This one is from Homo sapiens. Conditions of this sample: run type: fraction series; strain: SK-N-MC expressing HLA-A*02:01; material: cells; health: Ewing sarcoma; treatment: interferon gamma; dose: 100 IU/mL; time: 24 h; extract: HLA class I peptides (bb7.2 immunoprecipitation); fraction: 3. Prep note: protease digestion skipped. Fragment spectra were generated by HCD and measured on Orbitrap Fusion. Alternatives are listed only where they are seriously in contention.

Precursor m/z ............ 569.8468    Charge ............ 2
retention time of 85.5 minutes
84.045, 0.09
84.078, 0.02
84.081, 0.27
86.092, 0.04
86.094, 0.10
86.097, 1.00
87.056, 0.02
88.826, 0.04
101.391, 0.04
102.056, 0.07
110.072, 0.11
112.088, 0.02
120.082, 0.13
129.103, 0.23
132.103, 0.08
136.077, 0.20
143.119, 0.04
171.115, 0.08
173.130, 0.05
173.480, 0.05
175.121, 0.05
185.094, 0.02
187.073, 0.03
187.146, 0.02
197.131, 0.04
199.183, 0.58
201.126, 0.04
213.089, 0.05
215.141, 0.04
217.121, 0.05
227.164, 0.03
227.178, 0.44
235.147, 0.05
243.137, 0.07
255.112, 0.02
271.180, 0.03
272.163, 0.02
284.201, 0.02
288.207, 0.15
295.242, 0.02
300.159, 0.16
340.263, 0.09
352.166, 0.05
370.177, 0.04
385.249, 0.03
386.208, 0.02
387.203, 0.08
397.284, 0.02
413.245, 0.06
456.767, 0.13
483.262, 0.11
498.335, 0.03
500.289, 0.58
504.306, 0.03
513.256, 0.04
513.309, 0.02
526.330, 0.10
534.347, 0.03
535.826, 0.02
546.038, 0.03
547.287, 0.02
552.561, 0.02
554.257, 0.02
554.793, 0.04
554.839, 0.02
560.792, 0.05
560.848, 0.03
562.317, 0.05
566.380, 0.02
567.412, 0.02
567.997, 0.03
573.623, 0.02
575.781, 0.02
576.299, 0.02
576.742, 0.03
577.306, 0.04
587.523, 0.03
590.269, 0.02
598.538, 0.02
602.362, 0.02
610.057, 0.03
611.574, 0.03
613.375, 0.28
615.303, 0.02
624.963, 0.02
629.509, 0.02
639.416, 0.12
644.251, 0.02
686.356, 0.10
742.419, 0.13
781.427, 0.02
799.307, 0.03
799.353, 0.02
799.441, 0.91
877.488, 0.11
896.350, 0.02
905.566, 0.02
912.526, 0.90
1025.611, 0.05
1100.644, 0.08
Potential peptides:
  LLLGEIPDRL: secure
PTMs: none; Monoisotopic mass: 1137.6758 Da; Precursor error: +2.9 ppm; Explained intensity: 69%; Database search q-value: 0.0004; Species: Homo sapiens; Neutral mass: 1137.679 Da; Order taken from the database: P7-D8
Assignments: y1 (132.103), y2 (288.207), y4 (500.289), y5 (613.375), y6 (742.419), y7 (799.441), y8 (912.526), y8^2 (456.767), y9 (1025.611), y9^2 (513.309), b2 (227.178), b3 (340.263), b4 (397.284), b5 (526.330), b6 (639.416), b9^2 (504.306), y2-NH3 (271.180), y3-NH3 (386.208), y4-NH3 (483.262), y7-H2O (781.427), a2 (199.183), a5 (498.335), parent-H2O^2 (560.848), internal-LG-CO (143.119), internal-LG (171.115), internal-PD-CO (185.094), internal-GE (187.073), internal-PD (213.089), internal-EI-CO (215.141), internal-EI (243.137), internal-LLG (284.201), internal-LGE (300.159), internal-LLGE (413.245), imm(E-H2O) (84.045), imm(L/I) (86.097), imm(E) (102.056), imm(R-NH3) (112.088)